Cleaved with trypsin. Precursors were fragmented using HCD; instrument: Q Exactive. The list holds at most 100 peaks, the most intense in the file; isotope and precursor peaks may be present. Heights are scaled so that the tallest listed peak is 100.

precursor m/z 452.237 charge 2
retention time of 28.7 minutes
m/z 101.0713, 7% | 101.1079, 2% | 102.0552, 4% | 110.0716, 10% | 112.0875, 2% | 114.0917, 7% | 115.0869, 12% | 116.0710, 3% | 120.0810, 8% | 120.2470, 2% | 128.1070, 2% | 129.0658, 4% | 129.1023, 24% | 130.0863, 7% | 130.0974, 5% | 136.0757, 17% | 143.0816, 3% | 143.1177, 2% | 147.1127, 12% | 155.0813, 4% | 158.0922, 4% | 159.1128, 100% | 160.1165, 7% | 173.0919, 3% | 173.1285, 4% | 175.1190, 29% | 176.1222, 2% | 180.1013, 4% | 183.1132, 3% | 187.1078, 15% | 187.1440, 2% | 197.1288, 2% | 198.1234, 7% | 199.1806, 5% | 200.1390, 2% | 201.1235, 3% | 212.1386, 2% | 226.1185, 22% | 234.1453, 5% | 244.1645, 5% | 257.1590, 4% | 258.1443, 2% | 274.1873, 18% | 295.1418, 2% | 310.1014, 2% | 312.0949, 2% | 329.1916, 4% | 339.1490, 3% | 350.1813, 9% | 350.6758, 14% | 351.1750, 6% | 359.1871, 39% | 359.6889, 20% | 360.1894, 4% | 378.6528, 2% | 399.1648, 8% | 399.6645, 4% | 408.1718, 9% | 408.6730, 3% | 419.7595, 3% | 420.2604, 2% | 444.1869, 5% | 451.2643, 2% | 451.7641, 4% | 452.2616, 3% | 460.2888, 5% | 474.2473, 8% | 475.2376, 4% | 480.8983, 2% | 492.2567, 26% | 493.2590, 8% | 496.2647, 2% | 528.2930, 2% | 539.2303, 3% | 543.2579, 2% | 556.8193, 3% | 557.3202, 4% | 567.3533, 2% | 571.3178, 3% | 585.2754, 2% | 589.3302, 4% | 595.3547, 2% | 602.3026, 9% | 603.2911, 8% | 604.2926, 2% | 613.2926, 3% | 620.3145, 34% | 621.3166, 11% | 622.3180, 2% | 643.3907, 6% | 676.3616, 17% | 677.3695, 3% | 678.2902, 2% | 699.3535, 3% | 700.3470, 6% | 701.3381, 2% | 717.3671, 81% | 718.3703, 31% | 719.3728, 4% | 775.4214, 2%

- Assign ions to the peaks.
  175.1190 y(1), 274.1873 y(2), 492.2567 y(3), 620.3145 y(4), 717.3671 y(5), 359.1871 y(5)++, 187.1078 b(2), 158.0922 y(1)-NH3, 257.1590 y(2)-NH3, 474.2473 y(3)-H2O, 602.3026 y(4)-H2O, 603.2911 y(4)-NH3, 700.3470 y(5)-NH3, 350.6758 y(5)-NH3++, 159.1128 a(2), 197.1288 internal VP, 198.1234 internal PQ-CO, 226.1185 internal PQ, 444.1869 internal PQW(+31.99), 543.2579 internal VPQW(+31.99), 101.0713 imm(Q), 112.0875 imm(R-NH3), 160.1165 a(2) iso1, 176.1222 y(1) iso1, 351.1750 y(5)-NH3++ iso1, 359.6889 y(5)++ iso1, 360.1894 y(5)++ iso2, 493.2590 y(3) iso1, 604.2926 y(4)-NH3 iso1, 621.3166 y(4) iso1, 622.3180 y(4) iso2, 718.3703 y(5) iso1, 719.3728 y(5) iso2

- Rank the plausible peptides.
  SVPQW(+31.99)VR
Confidence in the match: very likely, 90%
Not ruled out: none

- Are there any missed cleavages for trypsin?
  Missed cleavages: none.

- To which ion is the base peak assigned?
  The signal at m/z 159.1128 corresponds to a(2), namely the first 2 residues (SV), charge 1+, minus CO.